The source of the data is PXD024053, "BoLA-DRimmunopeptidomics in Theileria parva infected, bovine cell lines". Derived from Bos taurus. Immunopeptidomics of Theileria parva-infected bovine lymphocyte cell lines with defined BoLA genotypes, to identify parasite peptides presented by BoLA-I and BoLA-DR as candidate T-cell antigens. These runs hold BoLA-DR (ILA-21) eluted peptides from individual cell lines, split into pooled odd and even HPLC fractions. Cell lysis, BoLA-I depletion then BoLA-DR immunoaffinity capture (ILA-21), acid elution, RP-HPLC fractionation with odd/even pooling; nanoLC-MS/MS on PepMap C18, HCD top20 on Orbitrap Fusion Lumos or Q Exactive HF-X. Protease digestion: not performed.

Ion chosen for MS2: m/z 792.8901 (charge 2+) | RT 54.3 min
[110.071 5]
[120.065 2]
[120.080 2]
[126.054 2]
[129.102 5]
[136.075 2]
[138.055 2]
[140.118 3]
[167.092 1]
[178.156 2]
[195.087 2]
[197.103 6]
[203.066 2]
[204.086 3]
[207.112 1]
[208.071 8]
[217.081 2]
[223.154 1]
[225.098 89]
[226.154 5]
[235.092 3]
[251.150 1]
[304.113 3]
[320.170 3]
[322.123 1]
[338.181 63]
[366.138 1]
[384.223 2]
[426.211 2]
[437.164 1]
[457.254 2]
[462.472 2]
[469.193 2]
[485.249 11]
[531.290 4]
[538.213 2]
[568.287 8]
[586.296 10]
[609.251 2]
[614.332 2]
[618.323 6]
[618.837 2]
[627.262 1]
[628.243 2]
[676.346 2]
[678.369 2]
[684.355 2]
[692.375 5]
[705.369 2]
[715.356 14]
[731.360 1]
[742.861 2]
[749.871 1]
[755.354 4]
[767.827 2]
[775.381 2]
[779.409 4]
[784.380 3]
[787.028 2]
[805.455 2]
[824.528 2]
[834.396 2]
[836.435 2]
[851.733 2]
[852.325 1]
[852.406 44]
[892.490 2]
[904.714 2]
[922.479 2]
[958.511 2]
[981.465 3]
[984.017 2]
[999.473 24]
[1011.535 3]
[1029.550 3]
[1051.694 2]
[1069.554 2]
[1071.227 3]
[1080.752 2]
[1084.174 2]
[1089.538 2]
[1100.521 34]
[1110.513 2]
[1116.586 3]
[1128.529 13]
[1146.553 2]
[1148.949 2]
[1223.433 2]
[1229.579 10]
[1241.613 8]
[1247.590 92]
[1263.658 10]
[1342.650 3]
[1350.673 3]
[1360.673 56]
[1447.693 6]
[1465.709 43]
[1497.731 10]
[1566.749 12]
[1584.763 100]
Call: SHIFTFPKASFSDT (near certain, 99%)
Mods: none; Monoisotopic mass: 1583.7620 Da; Share of listed intensity explained: 83%; Protein: E3 ubiquitin-protein ligase TRIM38 (TRIM38, Q58DK8); Protein's organism: Bos taurus; Precursor neutral mass: 1583.766 Da
Assigned peaks: [(120.065, "y1"), (235.092, "y2"), (322.123, "y3"), (469.193, "y4"), (627.262, "y6"), (755.354, "y7"), (852.406, "y8"), (999.473, "y9"), (1100.521, "y10"), (1247.590, "y11"), (1360.673, "y12"), (1497.731, "y13"), (225.098, "b2"), (338.181, "b3"), (485.249, "b4"), (586.296, "b5"), (958.511, "b8"), (1029.550, "b9"), (1116.586, "b10"), (1263.658, "b11"), (1350.673, "b12"), (1465.709, "b13"), (217.081, "y2-18"), (304.113, "y3-18"), (538.213, "y5-18"), (609.251, "y6-18"), (834.396, "y8-18"), (981.465, "y9-18"), (1229.579, "y11-18"), (320.170, "b3-18"), (568.287, "b5-18"), (715.356, "b6-18"), (1011.535, "b9-18"), (1447.693, "b13-18"), (197.103, "a2"), (457.254, "a4"), (784.380, "p-17^2+"), (1584.763, "p"), (203.066, "internal SD"), (223.154, "internal HI-28"), (226.154, "internal PK"), (251.150, "internal HI"), (384.223, "internal PKAS"), (437.164, "internal SFSD"), (531.290, "internal PKASF"), (618.323, "internal PKASFS"), (110.071, "immonium H"), (120.080, "immonium F")]